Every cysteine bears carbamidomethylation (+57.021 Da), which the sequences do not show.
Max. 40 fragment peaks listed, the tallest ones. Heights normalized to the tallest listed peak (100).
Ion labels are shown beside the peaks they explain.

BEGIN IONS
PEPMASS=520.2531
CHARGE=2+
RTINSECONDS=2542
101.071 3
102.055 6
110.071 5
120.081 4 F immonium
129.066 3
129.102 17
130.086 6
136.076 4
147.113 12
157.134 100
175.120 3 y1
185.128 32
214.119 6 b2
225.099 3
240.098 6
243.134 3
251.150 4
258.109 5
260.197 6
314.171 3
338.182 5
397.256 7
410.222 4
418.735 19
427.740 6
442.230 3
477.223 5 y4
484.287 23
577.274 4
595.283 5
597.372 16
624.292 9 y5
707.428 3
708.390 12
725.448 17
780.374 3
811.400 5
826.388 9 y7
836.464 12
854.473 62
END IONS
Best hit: VNTTFAACR (fairly confident)
Mass error: -0.0 ppm; Share of listed intensity explained: 8%; Source protein: Glutamine-dependent NAD(+) synthetase (nadE, A0A6N2SQT5); Organism: Bacteroides intestinalis; Measured neutral mass: 1038.492 Da; Stretches of unproven order: V1-N2, A6-C8
Probable second peptide in the scan: AIEQLSHIK, 2+, precursor 519.80. Ions: y1 147.113, b2 185.128, y2 260.197, b3 314.171, y3 397.256, b4 442.230, y4 484.287, y5 597.372, y7 854.473

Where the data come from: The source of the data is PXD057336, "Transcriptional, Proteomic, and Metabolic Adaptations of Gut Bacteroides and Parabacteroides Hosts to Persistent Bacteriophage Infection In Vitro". The digesting enzyme was trypsin. These are HCD spectra acquired on Orbitrap Exploris 480.